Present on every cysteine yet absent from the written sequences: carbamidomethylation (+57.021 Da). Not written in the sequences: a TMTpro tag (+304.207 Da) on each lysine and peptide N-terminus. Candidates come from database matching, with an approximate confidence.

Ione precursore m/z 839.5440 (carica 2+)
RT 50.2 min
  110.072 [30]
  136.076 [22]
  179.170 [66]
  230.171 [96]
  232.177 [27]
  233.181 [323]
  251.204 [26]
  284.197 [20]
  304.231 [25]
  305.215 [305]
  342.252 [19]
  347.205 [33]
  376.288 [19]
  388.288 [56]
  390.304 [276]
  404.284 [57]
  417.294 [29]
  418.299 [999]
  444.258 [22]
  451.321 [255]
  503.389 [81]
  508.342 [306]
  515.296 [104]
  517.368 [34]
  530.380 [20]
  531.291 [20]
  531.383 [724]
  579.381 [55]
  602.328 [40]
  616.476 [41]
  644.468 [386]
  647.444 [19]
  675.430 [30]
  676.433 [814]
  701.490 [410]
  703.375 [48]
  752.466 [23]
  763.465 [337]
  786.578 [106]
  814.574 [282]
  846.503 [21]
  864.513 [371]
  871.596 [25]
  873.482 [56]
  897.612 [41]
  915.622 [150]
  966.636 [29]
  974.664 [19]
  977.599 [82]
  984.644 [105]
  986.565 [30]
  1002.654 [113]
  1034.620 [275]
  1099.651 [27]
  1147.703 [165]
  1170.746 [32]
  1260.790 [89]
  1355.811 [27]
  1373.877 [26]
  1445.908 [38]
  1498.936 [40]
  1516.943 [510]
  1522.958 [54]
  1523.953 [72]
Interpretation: LILGITSPAGK (99%)
Calculated monoisotopic mass: 1677.0686 Da; Explained intensity: 76%; Source protein: Phosphoenolpyruvate carboxykinase [GTP], mitochondrial (PCK2, Q16822); Position in protein: 284-294; Organism: Homo sapiens; Termini: one end was not made by the enzyme; Residues the ladder does not order: none
Peaks accounted for:
  110.072 [30] unassigned
  136.076 [22] unassigned
  179.170 [66] unassigned
  230.171 [96] unassigned
  232.177 [27] unassigned
  233.181 [323] unassigned
  251.204 [26] unassigned
  284.197 [20] internal ILG
  304.231 [25] unassigned
  305.215 [305] cleaved tag
  342.252 [19] unassigned
  347.205 [33] unassigned
  376.288 [19] unassigned
  388.288 [56] unassigned
  390.304 [276] a1
  404.284 [57] unassigned
  417.294 [29] unassigned
  418.299 [999] b1
  444.258 [22] unassigned
  451.321 [255] y1
  503.389 [81] a2
  508.342 [306] y2
  515.296 [104] unassigned
  517.368 [34] unassigned
  530.380 [20] unassigned
  531.291 [20] unassigned
  531.383 [724] b2
  579.381 [55] y3
  602.328 [40] unassigned
  616.476 [41] a3
  644.468 [386] b3
  647.444 [19] unassigned
  675.430 [30] unassigned
  676.433 [814] y4
  701.490 [410] b4
  703.375 [48] unassigned
  752.466 [23] unassigned
  763.465 [337] y5
  786.578 [106] a5
  814.574 [282] b5
  846.503 [21] y6-H2O
  864.513 [371] y6
  871.596 [25] unassigned
  873.482 [56] unassigned
  897.612 [41] b6-H2O
  915.622 [150] b6
  966.636 [29] unassigned
  974.664 [19] a7
  977.599 [82] y7
  984.644 [105] b7-H2O
  986.565 [30] unassigned
  1002.654 [113] b7
  1034.620 [275] y8
  1099.651 [27] unassigned
  1147.703 [165] y9
  1170.746 [32] b9
  1260.790 [89] y10
  1355.811 [27] unassigned
  1373.877 [26] unassigned
  1445.908 [38] unassigned
  1498.936 [40] unassigned
  1516.943 [510] unassigned
  1522.958 [54] unassigned
  1523.953 [72] unassigned

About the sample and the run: Species of origin: Homo sapiens. Recorded for this sample: material: cells; health: childhood B cell precursor acute lymphoblastic leukemia; extract: soluble protein after heat treatment; fraction: 56. Peptides were generated by digestion with trypsin. Recorded with HCD fragmentation (instrument: Q Exactive HF).